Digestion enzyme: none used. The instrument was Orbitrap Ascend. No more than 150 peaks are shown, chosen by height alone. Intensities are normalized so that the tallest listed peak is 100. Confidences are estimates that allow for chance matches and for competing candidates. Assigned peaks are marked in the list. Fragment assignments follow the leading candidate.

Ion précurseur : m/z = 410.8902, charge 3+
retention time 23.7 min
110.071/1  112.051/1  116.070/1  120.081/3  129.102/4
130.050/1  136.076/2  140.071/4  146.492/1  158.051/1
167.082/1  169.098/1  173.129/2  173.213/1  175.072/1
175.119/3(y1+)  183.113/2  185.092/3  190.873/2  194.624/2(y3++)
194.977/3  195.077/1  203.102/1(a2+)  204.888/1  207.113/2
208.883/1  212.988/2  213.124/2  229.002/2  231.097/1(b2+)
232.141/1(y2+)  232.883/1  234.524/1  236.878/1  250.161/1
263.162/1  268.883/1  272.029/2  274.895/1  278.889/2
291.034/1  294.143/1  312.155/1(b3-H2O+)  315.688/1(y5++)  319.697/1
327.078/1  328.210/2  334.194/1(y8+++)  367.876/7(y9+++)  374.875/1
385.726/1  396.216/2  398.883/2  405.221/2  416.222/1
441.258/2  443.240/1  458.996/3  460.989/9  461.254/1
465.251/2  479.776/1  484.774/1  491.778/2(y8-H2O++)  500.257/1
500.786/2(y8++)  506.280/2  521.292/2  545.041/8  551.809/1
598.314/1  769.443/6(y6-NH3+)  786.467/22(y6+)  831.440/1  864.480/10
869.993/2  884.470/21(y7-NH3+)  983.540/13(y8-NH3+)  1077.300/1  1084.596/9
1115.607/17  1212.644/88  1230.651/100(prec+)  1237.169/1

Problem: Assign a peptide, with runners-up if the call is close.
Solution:
1) ETVDRLERGR | 0.99